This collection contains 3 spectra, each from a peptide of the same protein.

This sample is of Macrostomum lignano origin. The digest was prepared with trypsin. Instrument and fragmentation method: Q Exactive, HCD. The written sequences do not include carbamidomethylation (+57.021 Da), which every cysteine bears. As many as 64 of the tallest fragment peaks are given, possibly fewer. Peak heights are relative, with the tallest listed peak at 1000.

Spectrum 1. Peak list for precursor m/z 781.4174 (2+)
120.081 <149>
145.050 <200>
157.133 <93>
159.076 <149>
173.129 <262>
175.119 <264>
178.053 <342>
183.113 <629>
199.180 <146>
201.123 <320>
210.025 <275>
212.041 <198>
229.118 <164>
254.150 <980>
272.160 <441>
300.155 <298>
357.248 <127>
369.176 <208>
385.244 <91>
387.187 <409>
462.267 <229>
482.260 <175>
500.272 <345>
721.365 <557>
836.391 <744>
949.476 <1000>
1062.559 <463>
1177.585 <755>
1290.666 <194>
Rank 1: ISALDIIDCVSSLR, probability 0.99
Ions assigned: 949.476 = y8, 254.150 = b3-H2O, 1177.585 = y10, 836.391 = y7, 183.113 = b2-H2O, 721.365 = y6, 1062.559 = y9, 272.160 = b3, 387.187 = internal-SALD, 500.272 = b5, 201.123 = b2, 300.155 = internal-ALD, 175.119 = y1, 173.129 = a2, 462.267 = y4, 1290.666 = y11, 482.260 = b5-H2O, 229.118 = internal-LD, 159.076 = internal-SA, 357.248 = a4, 385.244 = b4

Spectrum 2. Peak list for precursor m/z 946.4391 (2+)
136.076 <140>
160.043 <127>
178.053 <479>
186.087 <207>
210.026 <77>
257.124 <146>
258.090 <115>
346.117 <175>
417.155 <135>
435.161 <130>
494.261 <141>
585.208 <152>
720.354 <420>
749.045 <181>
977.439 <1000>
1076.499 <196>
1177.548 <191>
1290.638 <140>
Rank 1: GQACNALTVPCPEFAEK, probability 0.99
Ions assigned: 977.439 = y8, 720.354 = y6, 186.087 = b2, 1076.499 = y9, 1177.548 = y10, 346.117 = internal-ACN, 585.208 = b6-NH3, 257.124 = b3, 494.261 = y4, 1290.638 = y11, 417.155 = b4, 258.090 = internal-PC

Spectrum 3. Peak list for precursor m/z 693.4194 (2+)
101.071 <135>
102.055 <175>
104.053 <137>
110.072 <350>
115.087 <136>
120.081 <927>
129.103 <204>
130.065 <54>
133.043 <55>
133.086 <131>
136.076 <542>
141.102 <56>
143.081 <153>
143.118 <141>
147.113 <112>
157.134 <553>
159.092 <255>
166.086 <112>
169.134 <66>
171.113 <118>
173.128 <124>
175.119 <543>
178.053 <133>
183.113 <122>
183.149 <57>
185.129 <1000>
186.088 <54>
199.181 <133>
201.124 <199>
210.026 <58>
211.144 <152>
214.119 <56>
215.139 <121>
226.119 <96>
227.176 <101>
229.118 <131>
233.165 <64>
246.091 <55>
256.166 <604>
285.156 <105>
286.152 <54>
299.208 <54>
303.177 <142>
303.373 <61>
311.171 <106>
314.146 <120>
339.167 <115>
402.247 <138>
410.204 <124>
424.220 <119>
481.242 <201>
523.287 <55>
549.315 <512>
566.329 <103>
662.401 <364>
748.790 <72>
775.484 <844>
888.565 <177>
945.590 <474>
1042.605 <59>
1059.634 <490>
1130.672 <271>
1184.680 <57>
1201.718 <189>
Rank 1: LAAANGILIFVQR, probability 0.99
Ions assigned: 185.129 = b2, 120.081 = Imm-F, 775.484 = y6, 256.166 = b3, 157.134 = a2, 175.119 = y1, 549.315 = y4, 1059.634 = y9, 945.590 = y8, 662.401 = y5, 1130.672 = y10, 481.242 = b6-NH3, 1201.718 = y11, 888.565 = y7, 143.081 = internal-AA, 303.177 = y2, 143.118 = internal-GI-CO, 402.247 = y3, 115.087 = internal-AA-CO, 101.071 = Imm-Q, 199.181 = internal-IL-CO, 314.146 = internal-AANG, 424.220 = b5-NH3, 171.113 = internal-GI, 285.156 = internal-NGI, 227.176 = internal-IL, 1042.605 = y9-NH3, 1184.680 = y11-NH3, 214.119 = internal-AAA, 186.088 = internal-AN, 286.152 = y2-NH3

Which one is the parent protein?
Cubilin (BOX15_Mlig033701g1, A0A267F135).